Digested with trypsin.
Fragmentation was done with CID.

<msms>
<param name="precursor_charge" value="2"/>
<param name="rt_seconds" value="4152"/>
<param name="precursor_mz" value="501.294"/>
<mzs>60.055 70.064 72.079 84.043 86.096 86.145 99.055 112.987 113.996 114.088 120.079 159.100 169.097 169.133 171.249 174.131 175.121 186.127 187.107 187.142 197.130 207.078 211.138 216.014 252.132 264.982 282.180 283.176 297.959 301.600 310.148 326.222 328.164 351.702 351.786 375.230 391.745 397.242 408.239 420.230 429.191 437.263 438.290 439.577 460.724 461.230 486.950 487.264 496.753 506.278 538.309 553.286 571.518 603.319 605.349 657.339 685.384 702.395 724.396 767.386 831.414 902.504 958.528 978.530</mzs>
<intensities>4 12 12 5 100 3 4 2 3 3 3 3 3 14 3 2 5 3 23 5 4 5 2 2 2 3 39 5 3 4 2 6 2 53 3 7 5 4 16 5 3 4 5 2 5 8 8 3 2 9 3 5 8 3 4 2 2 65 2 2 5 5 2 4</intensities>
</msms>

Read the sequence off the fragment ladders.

Since the precursor at m/z 501.294 has charge 2+, its neutral mass is 1000.573 Da.

y series | from C-terminus | start H2O + H+ (19.018):
y1 175.121: +156.103 = R
y3 375.230: +200.109 = maybe L/I + S, or T + V; order not shown
y4 506.278: +131.048 = M
y5 605.349: +99.071 = V
y6 702.395: +97.046 = P
y8 902.504: +200.109 = maybe L/I + S, or T + V; order not shown
Gap between the last y ion and the whole peptide (MH+): 99.08 = V

Starting from a proton (1.007), the b series reads from the N-terminus:
b2 187.107: +186.100 = maybe S + V; order not shown
b4 397.242: +210.135 = maybe L/I + P; order not shown

b 187.107 plus y 902.504 differs from the neutral mass plus two protons by 87.02 = S
b 187.107 plus y 702.395 differs from the neutral mass plus two protons by 113.09 = L/I

What the steps support is VSLPVM<200.109>R; they leave the rest open. L stands for leucine or isoleucine, which have the same mass.

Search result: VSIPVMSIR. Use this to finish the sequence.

- SI: calculated 200.116, observed 200.109
Whole peptide: calculated 1000.574 Da, measured 1000.573.

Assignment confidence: 99%
Ion assignments: immonium P = 70.064, immonium V = 72.079, immonium L/I = 86.096, b2-H2O = 169.097, int(PV-CO) = 169.133, y1 = 175.121, b2 = 187.107, int(PV) = 197.130, b3-H2O = 282.180, y6++ = 351.702, y3 = 375.230, b4 = 397.242, y7++ = 408.239, y4 = 506.278, y5 = 605.349, y6 = 702.395, y8 = 902.504